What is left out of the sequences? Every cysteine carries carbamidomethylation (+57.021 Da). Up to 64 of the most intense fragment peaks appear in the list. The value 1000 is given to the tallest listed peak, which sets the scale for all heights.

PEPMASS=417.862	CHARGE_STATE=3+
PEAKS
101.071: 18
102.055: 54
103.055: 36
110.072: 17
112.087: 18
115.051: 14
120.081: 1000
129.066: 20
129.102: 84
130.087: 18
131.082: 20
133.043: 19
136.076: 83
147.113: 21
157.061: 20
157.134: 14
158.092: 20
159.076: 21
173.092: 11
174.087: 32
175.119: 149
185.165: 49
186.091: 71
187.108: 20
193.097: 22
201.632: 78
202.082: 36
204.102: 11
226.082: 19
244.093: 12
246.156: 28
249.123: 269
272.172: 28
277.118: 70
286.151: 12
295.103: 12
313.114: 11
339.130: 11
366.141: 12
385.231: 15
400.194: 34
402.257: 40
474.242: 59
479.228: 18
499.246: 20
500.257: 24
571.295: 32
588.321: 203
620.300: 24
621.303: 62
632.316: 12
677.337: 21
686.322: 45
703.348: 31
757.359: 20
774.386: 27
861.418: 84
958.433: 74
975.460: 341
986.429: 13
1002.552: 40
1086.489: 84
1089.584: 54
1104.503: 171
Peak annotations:
102.055	Imm-E
112.087	Imm-R-NH3
120.081	Imm-F
131.082	int(SA-CO)
158.092	y1-NH3
159.076	int(SA)
174.087	int(NS-CO)
175.119	y1
201.632	y3 2+
202.082	int(NS)
226.082	int(EN-H2O)
244.093	int(EN)
246.156	y2
249.123	a2
277.118	b2
286.151	y5-NH3 2+
385.231	y3-NH3
402.257	y3
479.228	y9-H2O 2+
500.257	y4-NH3
571.295	y5-NH3
588.321	y5
686.322	y6-NH3
703.348	y6
757.359	y7-NH3
774.386	y7
861.418	y8
958.433	y9-NH3
975.460	y9
1086.489	y10-H2O
1104.503	y10
Assignment: FENSADADRAR
Confidence in the match: 99%
Also possible: none in contention
Molecular formula: C50H78N18O20
Monoisotopic mass: 1250.5640 Da
Bond coverage: 9 of 10
Neutral mass: 1250.564 Da
Specificity: one end was not made by the enzyme

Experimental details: The sample is from Mus musculus. Proteins were subjected to digestion with trypsin. Spectra were acquired on Q Exactive HF. The peak lists were processed by MaxQuant, which moves fragments of known charge to their 1+ m/z.